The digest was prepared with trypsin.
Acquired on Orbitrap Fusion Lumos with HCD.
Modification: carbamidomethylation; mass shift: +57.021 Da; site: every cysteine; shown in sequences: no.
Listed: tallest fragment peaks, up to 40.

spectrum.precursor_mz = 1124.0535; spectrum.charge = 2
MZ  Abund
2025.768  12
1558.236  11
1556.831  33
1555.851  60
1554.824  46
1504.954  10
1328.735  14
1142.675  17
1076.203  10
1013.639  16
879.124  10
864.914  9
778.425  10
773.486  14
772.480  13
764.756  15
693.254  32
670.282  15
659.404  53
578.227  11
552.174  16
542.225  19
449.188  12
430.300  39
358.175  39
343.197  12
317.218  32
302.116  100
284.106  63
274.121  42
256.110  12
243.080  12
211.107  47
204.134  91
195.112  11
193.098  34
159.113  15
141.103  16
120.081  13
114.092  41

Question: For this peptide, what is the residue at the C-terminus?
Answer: It is lysine (K).

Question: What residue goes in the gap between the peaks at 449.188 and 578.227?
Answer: It works out to 129.039, which fits glutamate (E) (residue mass 129.043).

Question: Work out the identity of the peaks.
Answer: 114.092 a(1), 120.081 immonium F, 204.134 y(2), 274.121 a(2), 284.106 b(2)-H2O, 302.116 b(2), 317.218 y(3), 343.197 internal ITQ, 430.300 y(4), 449.188 b(3), 542.225 internal PEWE, 552.174 internal CFED, 578.227 b(4), 659.404 y(6), 670.282 internal PEWEQ, 693.254 b(5), 772.480 y(7), 1013.639 y(9), 1142.675 y(10), 1328.735 y(11), 1554.824 y(13)

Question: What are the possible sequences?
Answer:
* [Acetyl]-VCFEDPEWEQLITQLLGK (prob. 85%)